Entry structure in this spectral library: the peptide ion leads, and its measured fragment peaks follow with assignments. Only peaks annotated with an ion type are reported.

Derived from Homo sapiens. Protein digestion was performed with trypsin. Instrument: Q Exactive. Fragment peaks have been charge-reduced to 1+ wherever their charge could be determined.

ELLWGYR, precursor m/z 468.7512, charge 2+
-----
102.055 3 = a1,
136.075 12 = imm. Y,
158.092 4 = y1-NH3,
159.091 46 = imm. W,
175.118 16 = y1,
215.138 42 = a2,
225.123 5 = b2-H2O,
243.133 12 = b2,
378.175 5 = y3-NH3,
395.202 73 = y3,
524.285 6 = b4-H2O,
564.254 9 = y4-NH3,
581.281 100 = y4,
694.365 31 = y5
-----
Match probability: 95%

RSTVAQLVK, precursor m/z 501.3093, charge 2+
-----
101.071 4 = imm. Q,
129.102 19 = y1-H2O,
130.086 12 = y1-NH3,
147.112 23 = y1,
214.118 2 = b4-NH3^2,
246.180 4 = y2,
378.722 2 = b7^2,
444.259 2 = b4,
515.291 6 = b5,
643.350 29 = b6,
728.441 4 = a7,
756.433 15 = b7,
827.505 7 = a8,
855.502 15 = b8,
1001.606 100 = precursor
-----
Match probability: 98%

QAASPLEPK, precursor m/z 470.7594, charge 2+
-----
101.071 14 = a1,
101.108 5 = imm. K,
102.055 7 = imm. E,
129.102 79 = y1-H2O,
130.086 12 = y1-NH3,
131.081 25 = int. AS-CO,
141.065 5 = int. AS-H2O,
147.112 29 = y1,
159.076 12 = int. AS,
172.108 20 = a2,
182.091 15 = b2-H2O,
183.076 12 = b2-NH3,
183.149 8 = int. PL-CO,
185.091 7 = int. SP,
200.102 13 = b2,
211.144 10 = int. PL,
226.154 23 = y2-H2O,
244.165 78 = y2,
254.113 7 = b3-NH3,
341.147 7 = b4-NH3,
355.197 16 = y3-H2O,
373.209 6 = y3,
486.292 8 = y4,
550.297 13 = b6-H2O,
583.345 100 = y5,
670.377 21 = y6,
679.339 33 = b7-H2O,
741.412 20 = y7,
812.451 7 = y8
-----
Match probability: 99%

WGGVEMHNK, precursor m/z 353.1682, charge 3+
-----
102.055 45 = imm. E,
104.053 22 = imm. M,
110.071 75 = imm. H,
129.102 97 = y1-H2O,
130.086 29 = y1-NH3,
147.112 44 = y1,
159.091 100 = imm. W,
214.118 17 = int. GGV,
261.155 16 = y2,
398.149 10 = int. EMH,
398.213 50 = y3,
529.253 37 = y4,
640.285 20 = y5-H2O,
658.295 45 = y5,
757.364 22 = y6,
814.386 16 = y7,
871.403 38 = y8
-----
Match probability: 99%